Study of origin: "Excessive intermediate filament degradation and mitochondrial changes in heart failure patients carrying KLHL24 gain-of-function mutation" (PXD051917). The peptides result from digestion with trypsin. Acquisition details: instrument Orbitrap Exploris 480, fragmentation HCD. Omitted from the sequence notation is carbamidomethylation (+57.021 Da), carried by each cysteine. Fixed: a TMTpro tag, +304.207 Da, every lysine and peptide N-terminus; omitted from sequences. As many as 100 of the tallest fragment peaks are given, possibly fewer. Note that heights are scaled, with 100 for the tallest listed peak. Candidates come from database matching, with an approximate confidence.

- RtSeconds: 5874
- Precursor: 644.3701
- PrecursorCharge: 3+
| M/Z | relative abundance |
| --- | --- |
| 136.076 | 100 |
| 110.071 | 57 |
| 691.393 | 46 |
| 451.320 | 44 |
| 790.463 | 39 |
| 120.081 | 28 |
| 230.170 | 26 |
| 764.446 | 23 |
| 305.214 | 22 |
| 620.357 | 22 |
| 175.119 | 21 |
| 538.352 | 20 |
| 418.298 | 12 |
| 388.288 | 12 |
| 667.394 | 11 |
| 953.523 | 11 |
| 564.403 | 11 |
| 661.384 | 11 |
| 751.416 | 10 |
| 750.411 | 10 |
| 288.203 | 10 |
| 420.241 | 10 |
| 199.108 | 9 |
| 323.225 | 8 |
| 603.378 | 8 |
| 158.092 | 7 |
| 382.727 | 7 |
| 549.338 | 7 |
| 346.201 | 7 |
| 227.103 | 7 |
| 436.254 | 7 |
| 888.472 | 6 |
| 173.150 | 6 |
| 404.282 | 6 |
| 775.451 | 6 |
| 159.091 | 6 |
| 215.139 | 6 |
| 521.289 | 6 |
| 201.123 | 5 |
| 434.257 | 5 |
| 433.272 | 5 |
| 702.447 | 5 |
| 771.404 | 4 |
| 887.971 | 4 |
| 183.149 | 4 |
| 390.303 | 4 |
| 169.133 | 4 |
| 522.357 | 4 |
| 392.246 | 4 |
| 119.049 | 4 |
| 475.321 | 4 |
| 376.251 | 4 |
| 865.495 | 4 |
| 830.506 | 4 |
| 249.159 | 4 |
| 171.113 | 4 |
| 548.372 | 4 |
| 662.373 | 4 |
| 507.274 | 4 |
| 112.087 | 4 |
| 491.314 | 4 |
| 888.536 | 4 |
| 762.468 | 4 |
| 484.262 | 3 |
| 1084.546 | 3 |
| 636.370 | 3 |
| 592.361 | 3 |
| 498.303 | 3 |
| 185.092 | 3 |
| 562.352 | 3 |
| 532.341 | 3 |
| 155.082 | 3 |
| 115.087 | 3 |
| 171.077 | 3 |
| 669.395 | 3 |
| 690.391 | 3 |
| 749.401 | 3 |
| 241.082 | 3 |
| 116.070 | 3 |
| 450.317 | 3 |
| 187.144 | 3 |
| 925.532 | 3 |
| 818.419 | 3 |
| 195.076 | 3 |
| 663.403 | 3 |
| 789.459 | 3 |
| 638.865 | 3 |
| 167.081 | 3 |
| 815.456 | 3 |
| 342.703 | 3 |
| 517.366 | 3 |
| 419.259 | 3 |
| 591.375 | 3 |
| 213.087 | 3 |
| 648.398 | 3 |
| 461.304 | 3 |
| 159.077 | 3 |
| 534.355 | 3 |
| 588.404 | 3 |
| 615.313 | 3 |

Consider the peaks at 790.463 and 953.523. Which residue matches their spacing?
A residue mass of 163.063, that of tyrosine (Y), matches the observed gap of 163.060.

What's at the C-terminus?
K (lysine).

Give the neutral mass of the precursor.
Take the m/z, subtract 1.00728, multiply what remains by 3, and you get 1930.088 Da.

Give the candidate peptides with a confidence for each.
DTVAVYLTPESK (0.99)

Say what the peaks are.
y1 = 451.320 | y2 = 538.352 | y3 = 667.394 | y4 = 764.446 | y4^2+ = 382.727 | y5 = 865.495 | b1 = 420.241 | b2 = 521.289 | b3 = 620.357 | b4 = 691.393 | b5 = 790.463 | b6 = 953.523 | a1 = 392.246 | a3 = 592.361 | a4 = 663.403 | a5 = 762.468 | a6 = 925.532 | int. VA = 171.113 | int. LT-CO = 187.144 | int. TP = 199.108 | int. TV = 201.123 | int. LT = 215.139 | int. PE = 227.103 | immonium Y = 136.076 | whole tag = 305.214

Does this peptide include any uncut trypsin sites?
There are none.

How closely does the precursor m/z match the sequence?
The calculated value is m/z 644.3709, and the resulting error is -1.2 ppm.